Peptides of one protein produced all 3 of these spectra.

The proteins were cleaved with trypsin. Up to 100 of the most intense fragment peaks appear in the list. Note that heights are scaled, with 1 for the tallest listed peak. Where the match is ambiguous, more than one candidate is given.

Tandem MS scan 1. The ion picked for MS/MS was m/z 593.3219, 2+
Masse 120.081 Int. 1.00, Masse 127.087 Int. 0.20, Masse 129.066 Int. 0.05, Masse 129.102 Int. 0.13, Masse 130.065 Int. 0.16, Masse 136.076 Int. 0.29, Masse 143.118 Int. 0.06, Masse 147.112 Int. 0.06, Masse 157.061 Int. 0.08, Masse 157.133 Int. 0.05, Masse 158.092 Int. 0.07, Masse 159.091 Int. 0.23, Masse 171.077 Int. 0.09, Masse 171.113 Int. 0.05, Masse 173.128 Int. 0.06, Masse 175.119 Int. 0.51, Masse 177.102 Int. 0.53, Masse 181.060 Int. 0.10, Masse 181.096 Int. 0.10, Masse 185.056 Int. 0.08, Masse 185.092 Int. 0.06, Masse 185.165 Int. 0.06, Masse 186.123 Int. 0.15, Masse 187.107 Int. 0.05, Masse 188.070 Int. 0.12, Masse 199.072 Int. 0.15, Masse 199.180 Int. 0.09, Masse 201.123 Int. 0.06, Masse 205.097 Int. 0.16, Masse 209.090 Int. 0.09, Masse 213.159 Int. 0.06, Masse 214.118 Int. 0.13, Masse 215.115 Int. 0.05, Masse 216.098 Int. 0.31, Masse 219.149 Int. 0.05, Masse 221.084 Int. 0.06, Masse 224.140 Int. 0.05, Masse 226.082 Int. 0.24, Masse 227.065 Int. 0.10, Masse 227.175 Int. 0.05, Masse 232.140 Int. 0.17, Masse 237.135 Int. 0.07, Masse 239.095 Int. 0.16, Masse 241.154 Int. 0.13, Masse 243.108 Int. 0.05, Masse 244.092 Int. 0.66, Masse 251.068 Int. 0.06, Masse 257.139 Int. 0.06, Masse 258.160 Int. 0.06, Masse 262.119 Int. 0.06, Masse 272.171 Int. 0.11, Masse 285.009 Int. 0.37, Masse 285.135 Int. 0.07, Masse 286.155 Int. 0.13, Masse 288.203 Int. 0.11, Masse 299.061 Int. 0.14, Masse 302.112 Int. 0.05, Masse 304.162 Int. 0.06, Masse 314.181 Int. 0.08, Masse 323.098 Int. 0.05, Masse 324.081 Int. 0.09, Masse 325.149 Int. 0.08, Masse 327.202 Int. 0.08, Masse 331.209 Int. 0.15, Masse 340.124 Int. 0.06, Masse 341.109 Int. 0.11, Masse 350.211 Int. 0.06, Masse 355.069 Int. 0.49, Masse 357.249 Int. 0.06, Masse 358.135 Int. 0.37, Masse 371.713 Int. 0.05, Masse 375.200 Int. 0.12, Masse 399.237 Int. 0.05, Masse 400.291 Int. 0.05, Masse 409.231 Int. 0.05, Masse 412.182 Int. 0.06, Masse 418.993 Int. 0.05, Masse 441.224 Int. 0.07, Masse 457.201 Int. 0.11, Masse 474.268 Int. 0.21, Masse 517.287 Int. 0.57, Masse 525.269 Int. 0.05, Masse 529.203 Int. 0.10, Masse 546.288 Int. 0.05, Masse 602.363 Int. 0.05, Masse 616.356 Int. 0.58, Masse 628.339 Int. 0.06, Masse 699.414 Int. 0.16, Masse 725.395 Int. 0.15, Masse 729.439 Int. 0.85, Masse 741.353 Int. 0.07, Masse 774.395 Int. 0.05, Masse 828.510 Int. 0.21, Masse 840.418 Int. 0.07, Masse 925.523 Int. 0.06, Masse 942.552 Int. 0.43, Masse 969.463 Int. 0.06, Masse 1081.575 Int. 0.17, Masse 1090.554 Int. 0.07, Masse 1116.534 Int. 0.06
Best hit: NENVLVWVGR, 99%
What each peak is:
729.44 y6
244.09 b2
616.36 y5
517.29 y4
175.12 y1
942.55 y8
358.14 b3
216.10 a2
226.08 b2-H2O
159.09 immonium W
828.51 y7
232.14 y2
331.21 y3
341.11 b3-NH3
457.20 b4
227.07 b2-NH3
314.18 y3-NH3
327.20 int NVL
158.09 y1-NH3
925.52 y8-NH3
340.12 b3-H2O
215.12 y2-NH3
399.24 int LVW

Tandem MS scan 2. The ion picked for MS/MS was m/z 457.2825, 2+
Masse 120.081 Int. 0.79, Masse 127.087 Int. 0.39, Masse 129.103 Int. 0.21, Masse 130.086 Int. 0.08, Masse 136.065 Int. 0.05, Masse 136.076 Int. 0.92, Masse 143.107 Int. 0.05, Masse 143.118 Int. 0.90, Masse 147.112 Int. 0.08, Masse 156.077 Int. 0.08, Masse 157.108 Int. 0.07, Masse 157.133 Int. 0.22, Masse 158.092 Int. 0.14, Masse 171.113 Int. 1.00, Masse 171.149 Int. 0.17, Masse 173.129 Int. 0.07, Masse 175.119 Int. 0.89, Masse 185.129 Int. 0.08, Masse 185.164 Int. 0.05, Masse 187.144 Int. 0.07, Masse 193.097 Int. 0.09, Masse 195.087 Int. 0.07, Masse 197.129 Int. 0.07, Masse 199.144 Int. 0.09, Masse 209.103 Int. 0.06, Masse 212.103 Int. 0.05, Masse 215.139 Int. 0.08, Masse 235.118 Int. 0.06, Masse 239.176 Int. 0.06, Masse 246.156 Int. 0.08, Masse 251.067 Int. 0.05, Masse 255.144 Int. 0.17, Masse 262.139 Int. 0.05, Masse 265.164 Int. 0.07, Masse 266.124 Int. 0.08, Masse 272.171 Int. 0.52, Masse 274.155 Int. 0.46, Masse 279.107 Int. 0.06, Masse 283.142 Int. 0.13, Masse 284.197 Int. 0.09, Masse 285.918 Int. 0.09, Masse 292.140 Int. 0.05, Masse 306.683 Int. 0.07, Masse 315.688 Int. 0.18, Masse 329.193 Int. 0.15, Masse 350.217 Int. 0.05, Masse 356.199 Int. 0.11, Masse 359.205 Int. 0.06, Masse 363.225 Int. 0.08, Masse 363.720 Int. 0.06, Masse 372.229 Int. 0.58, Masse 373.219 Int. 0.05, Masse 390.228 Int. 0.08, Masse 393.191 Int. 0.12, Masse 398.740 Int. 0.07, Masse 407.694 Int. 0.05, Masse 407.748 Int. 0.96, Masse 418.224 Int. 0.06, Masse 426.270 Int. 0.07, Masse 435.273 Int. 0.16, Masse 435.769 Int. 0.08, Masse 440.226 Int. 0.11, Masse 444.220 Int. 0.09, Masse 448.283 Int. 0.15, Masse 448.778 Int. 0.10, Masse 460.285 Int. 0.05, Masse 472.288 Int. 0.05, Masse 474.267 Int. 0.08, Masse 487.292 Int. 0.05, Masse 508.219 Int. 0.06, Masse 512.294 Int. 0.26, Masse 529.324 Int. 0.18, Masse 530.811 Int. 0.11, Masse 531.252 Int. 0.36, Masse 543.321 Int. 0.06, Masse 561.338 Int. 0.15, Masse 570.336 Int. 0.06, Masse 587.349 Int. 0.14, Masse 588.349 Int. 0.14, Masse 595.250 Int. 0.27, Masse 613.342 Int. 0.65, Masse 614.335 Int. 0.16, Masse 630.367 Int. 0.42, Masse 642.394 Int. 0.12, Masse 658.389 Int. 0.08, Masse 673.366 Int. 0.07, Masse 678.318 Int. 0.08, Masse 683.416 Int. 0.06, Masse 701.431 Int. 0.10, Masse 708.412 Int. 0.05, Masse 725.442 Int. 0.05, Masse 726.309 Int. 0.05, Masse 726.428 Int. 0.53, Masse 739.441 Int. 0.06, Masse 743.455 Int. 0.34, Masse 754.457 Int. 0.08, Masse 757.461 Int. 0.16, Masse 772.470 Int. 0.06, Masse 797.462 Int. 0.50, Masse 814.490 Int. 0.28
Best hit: VALTTRPR, 99%
What each peak is:
171.11 b2
407.75 y7++
143.12 a2
175.12 y1
613.34 y5-NH3
372.23 y6++
726.43 y6-NH3
272.17 y2
797.46 y7-NH3
630.37 y5
743.46 y6
814.49 y7
512.29 y4-NH3
157.13 int AL-CO
315.69 y5++
529.32 y4
255.14 y2-NH3
158.09 y1-NH3
642.39 b6
284.20 b3
185.13 int AL
215.14 int LT
363.23 y6-H2O++
197.13 int LT-H2O
265.16 y4++
187.14 int LT-CO
306.68 y5-H2O++
398.74 y7-H2O++
157.11 y1-H2O
359.21 int TTR
739.44 b7
363.72 y6-NH3++
472.29 int LTTR
725.44 y6-H2O

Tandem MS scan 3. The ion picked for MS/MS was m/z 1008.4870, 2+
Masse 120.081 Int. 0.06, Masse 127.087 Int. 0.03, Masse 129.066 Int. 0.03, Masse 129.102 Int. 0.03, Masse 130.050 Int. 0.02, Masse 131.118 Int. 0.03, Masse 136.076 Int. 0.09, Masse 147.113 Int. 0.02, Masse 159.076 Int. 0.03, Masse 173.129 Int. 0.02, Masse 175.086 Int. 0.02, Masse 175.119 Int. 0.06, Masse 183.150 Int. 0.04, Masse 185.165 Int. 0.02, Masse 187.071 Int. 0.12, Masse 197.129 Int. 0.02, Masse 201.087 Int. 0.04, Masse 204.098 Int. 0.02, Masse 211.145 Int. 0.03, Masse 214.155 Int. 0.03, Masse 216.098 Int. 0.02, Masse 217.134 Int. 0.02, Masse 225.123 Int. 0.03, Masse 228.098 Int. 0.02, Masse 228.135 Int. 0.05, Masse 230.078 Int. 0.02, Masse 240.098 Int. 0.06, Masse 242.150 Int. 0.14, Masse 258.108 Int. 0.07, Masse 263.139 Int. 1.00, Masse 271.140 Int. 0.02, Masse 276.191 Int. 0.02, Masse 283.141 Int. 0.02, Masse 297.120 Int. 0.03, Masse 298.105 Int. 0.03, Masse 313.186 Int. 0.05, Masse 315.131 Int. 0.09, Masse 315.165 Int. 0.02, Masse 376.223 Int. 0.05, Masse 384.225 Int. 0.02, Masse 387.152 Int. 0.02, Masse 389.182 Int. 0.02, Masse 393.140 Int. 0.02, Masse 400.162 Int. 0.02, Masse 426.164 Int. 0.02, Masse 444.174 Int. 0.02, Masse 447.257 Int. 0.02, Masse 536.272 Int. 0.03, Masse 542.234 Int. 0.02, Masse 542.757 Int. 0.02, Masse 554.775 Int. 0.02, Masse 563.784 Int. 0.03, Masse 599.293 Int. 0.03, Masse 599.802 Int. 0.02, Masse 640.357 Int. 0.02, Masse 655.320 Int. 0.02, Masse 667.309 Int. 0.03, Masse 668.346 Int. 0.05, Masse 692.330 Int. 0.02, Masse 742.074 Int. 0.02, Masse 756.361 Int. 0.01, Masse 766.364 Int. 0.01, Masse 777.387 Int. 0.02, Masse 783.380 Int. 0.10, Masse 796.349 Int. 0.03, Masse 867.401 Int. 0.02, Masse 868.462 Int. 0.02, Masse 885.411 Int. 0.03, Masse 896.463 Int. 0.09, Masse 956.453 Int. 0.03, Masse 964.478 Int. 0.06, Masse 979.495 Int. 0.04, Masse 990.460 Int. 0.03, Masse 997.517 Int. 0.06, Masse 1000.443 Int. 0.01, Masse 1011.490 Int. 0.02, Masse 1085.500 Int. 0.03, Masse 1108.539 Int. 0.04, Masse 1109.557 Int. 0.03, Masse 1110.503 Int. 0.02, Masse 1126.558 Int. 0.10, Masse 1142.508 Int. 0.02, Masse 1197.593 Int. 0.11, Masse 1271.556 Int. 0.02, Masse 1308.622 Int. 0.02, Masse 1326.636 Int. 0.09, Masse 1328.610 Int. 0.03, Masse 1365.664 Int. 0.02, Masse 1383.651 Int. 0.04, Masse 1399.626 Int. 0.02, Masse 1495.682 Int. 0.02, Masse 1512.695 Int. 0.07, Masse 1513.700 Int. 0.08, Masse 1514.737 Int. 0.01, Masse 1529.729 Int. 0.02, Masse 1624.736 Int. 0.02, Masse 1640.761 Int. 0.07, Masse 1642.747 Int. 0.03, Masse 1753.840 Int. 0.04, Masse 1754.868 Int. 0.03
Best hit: IQAAFHDLTEAEGEQLPF, 99%
What each peak is:
263.14 y2
242.15 b2
187.07 int EG
1197.59 b11
783.38 b7
1126.56 b10
1326.64 b12
315.13 int GEQ
896.46 b8
1513.70 b14 isotope
1640.76 b15
258.11 int EQ
1512.70 b14
997.52 b9
120.08 immonium F
240.10 int EQ-H2O
668.35 b6
376.22 y3
313.19 b3
1383.65 b13
979.50 b9-H2O
201.09 int EA
1108.54 b10-H2O
1753.84 b16
183.15 int LP-CO
159.08 int EG-CO
211.15 int LP
225.12 b2-NH3
214.16 a2
599.29 b11++
297.12 int GEQ-H2O
563.78 b10++
640.36 a6
444.17 int EGEQ
387.15 int EAEG
1308.62 b12-H2O
692.33 b13++
554.78 b10-H2O++
400.16 int FHD
1495.68 b14-NH3
384.23 b4
271.14 int QAA
766.36 b7-NH3

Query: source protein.
Branched-chain-amino-acid aminotransferase-like protein 2 (PTSG_01694, F2TYP0, Salpingoeca rosetta).

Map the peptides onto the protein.
VALTTRPR (10-17), NENVLVWVGR (1202-1211), IQAAFHDLTEAEGEQLPF (1481-1498).

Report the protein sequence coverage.
2%, that is 36 of 1498 residues.